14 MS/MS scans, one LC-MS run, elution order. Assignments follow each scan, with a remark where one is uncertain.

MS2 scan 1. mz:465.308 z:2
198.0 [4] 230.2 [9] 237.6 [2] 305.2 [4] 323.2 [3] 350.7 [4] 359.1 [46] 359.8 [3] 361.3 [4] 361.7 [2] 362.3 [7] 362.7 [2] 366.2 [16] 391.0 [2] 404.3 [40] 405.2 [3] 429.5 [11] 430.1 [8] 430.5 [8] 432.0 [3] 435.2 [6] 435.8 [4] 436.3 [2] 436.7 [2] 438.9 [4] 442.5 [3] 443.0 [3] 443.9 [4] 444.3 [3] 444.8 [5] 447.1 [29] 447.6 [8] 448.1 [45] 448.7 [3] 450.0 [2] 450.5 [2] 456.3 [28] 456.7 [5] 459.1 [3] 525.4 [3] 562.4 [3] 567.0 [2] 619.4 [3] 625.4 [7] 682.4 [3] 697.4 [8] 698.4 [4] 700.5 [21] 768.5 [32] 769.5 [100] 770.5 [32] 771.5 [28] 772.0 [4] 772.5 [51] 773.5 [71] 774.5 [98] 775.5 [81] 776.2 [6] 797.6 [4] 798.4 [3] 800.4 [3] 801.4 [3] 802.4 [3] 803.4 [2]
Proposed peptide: unidentified

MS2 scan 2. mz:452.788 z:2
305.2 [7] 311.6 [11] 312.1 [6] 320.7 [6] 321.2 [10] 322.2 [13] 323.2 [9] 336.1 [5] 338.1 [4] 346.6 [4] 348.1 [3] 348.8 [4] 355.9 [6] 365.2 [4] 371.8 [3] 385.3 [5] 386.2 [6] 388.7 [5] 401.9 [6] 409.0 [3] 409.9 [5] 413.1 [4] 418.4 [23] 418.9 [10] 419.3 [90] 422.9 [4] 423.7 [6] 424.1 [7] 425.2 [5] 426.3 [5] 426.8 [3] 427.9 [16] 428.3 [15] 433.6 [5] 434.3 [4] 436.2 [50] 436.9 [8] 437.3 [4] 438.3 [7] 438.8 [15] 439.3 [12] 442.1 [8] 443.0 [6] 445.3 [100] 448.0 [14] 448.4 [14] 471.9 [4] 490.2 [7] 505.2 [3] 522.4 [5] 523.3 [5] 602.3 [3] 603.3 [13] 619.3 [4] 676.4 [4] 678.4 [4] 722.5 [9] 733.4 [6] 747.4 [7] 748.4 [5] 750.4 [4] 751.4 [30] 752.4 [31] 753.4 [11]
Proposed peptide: unidentified

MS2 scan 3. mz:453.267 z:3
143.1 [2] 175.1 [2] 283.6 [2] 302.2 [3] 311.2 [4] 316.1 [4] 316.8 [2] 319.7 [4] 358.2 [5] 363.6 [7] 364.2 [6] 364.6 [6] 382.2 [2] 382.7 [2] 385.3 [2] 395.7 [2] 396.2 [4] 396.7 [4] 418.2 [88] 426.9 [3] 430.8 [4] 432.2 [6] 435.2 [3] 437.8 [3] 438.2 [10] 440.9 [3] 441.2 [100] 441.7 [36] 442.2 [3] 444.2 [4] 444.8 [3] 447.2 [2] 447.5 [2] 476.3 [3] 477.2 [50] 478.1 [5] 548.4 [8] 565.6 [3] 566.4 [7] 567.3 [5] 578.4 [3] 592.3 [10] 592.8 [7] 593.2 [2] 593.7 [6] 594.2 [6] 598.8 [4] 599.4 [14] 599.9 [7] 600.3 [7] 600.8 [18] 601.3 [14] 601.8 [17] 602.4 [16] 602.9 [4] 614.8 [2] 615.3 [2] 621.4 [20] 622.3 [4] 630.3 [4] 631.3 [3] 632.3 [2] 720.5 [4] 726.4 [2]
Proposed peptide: [+304.2071]-GDSGVPRPLR (tentative, 40%); else something else (tentative, 60%)
Fragment assignments:
175.1 y1
385.3 y3
441.2 y8²⁺
477.2 b2
478.1 b2 isotope
592.3 b9²⁺
621.4 b4
622.3 b4 isotope

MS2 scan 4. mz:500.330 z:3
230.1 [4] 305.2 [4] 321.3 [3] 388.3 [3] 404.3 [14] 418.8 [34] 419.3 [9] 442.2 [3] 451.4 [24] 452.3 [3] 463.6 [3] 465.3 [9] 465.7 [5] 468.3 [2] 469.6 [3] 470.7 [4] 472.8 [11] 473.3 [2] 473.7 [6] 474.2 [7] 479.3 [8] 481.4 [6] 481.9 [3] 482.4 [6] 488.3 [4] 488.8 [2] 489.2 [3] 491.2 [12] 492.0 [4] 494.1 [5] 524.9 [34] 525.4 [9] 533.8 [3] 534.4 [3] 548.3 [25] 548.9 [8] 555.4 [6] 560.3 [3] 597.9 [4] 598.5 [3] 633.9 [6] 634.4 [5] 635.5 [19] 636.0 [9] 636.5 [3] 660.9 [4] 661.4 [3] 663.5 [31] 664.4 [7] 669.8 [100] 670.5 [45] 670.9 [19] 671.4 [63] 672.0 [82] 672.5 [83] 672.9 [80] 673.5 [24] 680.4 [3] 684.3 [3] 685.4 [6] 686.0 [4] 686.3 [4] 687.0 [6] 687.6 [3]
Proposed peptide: no confident match

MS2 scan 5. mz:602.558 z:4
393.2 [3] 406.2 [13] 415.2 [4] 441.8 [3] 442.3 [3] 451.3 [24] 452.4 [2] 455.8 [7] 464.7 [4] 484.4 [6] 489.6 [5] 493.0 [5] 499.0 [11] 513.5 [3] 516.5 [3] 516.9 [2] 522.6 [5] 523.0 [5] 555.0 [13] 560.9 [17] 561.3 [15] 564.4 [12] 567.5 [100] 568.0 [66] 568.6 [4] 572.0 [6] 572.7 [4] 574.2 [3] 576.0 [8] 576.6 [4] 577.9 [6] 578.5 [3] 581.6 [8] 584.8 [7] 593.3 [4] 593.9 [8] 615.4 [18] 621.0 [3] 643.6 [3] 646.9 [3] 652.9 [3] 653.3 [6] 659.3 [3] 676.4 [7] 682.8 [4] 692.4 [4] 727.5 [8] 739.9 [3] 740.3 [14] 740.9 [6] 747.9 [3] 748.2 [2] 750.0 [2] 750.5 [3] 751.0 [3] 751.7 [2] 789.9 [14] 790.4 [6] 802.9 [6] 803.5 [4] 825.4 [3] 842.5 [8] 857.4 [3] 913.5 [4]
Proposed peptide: unassigned

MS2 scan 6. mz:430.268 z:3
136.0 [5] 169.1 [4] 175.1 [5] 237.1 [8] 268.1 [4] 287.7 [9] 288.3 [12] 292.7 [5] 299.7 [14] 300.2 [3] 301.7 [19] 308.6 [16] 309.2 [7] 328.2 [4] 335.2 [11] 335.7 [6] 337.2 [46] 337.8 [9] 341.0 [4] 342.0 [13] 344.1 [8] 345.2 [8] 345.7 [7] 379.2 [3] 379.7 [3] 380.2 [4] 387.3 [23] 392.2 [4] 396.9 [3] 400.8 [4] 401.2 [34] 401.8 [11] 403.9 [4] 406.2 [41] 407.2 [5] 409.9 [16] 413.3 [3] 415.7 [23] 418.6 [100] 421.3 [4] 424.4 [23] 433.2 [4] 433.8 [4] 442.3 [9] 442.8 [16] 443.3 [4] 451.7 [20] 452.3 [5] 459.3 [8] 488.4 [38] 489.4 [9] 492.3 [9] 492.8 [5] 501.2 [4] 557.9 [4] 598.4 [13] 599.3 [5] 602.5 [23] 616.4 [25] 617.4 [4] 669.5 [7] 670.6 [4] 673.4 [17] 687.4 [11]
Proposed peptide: [+304.2071]-IALAAAGELR (fair, 80%); else something else (speculative, 20%)
Fragment assignments:
175.1 y1
288.3 y2
308.6 y6²⁺
337.2 b4²⁺
401.2 y8²⁺
424.4 p-H2O³⁺
557.9 b9²⁺
598.4 y6-H2O
599.3 y6-H2O isotope
602.5 b3
616.4 y6
617.4 y6 isotope
673.4 b4
687.4 y7

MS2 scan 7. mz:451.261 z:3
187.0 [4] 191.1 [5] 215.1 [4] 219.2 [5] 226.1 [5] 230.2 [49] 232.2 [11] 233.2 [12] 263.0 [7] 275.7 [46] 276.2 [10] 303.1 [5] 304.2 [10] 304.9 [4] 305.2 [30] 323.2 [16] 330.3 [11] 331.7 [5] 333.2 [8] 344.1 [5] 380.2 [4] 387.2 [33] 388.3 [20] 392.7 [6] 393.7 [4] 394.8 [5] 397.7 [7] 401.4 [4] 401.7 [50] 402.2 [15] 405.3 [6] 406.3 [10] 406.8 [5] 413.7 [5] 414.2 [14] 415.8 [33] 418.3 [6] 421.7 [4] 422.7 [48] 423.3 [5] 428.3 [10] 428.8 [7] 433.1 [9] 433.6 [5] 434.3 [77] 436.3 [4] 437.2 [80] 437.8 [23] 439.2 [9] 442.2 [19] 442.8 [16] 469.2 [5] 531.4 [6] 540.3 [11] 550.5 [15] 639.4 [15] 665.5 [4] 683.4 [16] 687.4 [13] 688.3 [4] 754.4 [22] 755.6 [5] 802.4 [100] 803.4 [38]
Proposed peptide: not identified

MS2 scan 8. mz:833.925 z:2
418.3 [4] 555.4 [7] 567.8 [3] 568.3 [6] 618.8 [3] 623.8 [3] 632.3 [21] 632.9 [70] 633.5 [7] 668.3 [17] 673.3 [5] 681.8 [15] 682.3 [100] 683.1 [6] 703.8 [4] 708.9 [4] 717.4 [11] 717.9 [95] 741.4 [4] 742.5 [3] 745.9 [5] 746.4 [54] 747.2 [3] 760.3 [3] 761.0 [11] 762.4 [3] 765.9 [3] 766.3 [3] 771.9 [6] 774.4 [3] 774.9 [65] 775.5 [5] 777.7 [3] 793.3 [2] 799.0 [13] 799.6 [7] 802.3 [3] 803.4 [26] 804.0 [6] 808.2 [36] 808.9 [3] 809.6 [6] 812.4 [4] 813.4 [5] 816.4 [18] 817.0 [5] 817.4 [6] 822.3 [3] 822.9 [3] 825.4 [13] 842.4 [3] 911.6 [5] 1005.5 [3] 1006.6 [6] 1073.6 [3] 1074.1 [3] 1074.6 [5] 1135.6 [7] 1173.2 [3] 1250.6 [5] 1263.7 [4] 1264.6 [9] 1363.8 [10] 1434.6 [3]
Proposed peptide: no peptide assigned

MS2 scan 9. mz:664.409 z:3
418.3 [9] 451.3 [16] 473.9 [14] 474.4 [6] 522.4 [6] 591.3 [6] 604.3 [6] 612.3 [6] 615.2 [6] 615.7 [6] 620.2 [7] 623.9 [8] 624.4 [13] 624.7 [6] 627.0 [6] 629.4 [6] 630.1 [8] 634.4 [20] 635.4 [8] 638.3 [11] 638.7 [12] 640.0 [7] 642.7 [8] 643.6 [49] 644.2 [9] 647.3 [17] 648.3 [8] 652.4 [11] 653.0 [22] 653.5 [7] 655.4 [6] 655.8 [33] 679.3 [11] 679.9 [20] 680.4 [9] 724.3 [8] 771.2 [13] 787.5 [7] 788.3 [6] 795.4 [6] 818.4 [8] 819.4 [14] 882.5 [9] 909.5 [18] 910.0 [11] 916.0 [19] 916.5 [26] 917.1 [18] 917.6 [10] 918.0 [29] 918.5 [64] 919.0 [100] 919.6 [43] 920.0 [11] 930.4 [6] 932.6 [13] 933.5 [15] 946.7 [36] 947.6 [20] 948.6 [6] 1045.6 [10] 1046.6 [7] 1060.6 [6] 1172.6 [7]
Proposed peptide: [+304.2071]-ITDNALIPLK[+304.2071]ER (tentative, 60%); else something else (tentative, 40%)
Fragment assignments:
418.3 b1
473.9 y5²⁺
634.4 b3
635.4 b3 isotope
679.9 y9²⁺
787.5 y11²⁺
819.4 b5
909.5 b11²⁺
932.6 b6
946.7 y5
947.6 y5 isotope
1045.6 b7
1046.6 b7 isotope

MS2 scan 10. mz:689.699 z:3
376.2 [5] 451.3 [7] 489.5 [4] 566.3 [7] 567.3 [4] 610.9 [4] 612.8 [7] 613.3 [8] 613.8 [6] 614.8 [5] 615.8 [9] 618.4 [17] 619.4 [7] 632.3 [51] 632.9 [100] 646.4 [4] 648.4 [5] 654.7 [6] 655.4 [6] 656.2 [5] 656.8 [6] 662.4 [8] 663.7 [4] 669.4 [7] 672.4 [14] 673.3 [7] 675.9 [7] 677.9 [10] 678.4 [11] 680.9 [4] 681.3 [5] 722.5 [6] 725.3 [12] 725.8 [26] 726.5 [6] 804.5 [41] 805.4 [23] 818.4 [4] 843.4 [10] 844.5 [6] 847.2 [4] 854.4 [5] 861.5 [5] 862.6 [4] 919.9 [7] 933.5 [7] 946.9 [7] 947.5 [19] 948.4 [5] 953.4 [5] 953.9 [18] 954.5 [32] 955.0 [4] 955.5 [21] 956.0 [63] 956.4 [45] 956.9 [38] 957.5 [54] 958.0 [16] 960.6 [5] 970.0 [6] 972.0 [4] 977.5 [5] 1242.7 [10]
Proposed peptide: no confident match

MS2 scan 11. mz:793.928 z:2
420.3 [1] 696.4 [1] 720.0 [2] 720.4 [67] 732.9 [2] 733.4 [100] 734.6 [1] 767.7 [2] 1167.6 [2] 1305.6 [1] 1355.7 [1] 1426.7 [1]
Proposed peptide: no confident match

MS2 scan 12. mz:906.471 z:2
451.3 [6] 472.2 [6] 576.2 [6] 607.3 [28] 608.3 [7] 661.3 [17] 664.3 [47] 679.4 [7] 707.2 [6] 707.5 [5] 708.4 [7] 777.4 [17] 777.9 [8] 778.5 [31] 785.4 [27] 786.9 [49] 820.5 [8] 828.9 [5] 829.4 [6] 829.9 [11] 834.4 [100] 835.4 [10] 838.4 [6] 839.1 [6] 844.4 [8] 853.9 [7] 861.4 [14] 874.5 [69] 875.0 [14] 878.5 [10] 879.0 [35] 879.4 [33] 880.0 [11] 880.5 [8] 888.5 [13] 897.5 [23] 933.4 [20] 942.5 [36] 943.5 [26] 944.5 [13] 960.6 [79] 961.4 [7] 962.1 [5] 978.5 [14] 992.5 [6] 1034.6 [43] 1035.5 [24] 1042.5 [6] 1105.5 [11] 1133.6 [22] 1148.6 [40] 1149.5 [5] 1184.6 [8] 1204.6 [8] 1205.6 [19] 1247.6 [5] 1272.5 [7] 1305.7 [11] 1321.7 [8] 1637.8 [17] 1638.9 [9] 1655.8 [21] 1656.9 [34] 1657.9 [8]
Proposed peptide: [+304.2071]-WTNAELEEFGRR (speculative, 30%); else something else (fair, 70%)
Fragment assignments:
661.3 y11²⁺
664.3 y5
777.4 b4
878.5 a5
888.5 b5-H2O or y7-H2O
897.5 p-H2O²⁺
1035.5 y8
1148.6 b7
1149.5 b7 isotope
1321.7 y11
1637.8 b11
1638.9 b11 isotope

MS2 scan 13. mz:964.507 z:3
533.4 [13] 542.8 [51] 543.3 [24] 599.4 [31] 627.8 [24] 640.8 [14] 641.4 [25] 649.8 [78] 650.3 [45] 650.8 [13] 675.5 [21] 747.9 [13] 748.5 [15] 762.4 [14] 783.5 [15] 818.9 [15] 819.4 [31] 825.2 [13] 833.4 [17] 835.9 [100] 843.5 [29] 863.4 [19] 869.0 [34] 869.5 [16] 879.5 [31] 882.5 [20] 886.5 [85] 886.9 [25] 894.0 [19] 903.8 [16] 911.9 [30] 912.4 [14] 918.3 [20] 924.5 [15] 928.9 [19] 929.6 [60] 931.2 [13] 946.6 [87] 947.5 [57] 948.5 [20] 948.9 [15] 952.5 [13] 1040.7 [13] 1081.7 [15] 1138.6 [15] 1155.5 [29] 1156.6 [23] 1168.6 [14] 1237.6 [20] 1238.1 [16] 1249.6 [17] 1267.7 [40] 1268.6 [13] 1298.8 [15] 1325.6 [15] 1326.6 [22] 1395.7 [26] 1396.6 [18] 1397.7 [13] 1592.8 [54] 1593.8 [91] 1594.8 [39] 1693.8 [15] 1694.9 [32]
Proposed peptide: no peptide assigned

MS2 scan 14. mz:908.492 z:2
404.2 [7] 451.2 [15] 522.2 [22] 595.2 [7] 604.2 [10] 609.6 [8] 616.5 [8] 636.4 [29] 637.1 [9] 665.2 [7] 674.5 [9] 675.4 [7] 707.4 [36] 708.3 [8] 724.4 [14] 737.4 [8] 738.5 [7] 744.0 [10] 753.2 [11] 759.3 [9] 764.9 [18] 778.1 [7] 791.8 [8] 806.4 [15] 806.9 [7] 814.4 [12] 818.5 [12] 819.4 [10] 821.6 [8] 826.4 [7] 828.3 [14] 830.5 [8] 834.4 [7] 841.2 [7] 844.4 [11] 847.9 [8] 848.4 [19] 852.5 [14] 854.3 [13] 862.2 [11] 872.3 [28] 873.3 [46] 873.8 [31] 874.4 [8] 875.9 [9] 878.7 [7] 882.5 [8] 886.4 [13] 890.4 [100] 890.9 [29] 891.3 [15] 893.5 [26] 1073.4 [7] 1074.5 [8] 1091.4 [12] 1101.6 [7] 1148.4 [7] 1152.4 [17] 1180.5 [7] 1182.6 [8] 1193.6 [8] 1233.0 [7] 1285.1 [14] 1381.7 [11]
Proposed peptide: none found

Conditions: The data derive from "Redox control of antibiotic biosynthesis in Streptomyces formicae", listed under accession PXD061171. The sample under study is from Streptomyces formicae. Biomass from SFM agar (5 days, cellophane) lysed in SDS, chloroform/methanol precipitation, trypsin digestion in SDC, TMT16plex labelling, pooled, high-pH reversed-phase fractionation, LC-MS/MS on Orbitrap Eclipse. Sample details: material: whole-cell biomass; medium: SFM agar; time: 5 days growth. The proteins underwent trypsin digestion. The spectra come from Orbitrap Eclipse, and fragmentation was by CID. Low-resolution MS/MS; allow 0.5 m/z on fragment masses.